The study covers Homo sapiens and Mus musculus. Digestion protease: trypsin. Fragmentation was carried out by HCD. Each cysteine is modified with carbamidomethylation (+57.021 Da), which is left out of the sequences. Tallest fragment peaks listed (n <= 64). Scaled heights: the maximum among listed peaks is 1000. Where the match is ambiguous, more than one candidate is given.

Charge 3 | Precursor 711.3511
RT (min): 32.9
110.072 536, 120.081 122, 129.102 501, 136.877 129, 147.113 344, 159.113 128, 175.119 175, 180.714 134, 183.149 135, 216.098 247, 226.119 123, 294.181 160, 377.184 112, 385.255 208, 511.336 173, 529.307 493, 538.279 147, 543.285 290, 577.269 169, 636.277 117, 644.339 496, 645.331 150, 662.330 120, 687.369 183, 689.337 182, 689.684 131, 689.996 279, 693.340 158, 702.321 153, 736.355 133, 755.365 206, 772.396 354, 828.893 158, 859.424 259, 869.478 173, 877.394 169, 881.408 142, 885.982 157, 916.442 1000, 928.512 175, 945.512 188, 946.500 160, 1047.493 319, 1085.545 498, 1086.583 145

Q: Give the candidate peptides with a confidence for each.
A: LQRLPSSSSEMGSQDGSPLR
Reliability: 99%

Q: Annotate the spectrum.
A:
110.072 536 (n/a), 120.081 122 (n/a), 129.102 501 (n/a), 136.877 129 (n/a), 147.113 344 (n/a), 159.113 128 (n/a), 175.119 175 (y1), 180.714 134 (n/a), 183.149 135 (n/a), 216.098 247 (int(SQ)), 226.119 123 (n/a), 294.181 160 (n/a), 377.184 112 (n/a), 385.255 208 (y3), 511.336 173 (b4), 529.307 493 (y5), 538.279 147 (n/a), 543.285 290 (b10²⁺), 577.269 169 (n/a), 636.277 117 (n/a), 644.339 496 (y6), 645.331 150 (n/a), 662.330 120 (n/a), 687.369 183 (n/a), 689.337 182 (n/a), 689.684 131 (n/a), 689.996 279 (n/a), 693.340 158 (n/a), 702.321 153 (n/a), 736.355 133 (b14-NH3²⁺), 755.365 206 (y7-NH3), 772.396 354 (y7), 828.893 158 (n/a), 859.424 259 (y8), 869.478 173 (b8), 877.394 169 (n/a), 881.408 142 (n/a), 885.982 157 (n/a), 916.442 1000 (y9), 928.512 175 (n/a), 945.512 188 (n/a), 946.500 160 (n/a), 1047.493 319 (y10), 1085.545 498 (b10), 1086.583 145 (n/a)

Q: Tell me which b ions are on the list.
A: b4, b8 and b10.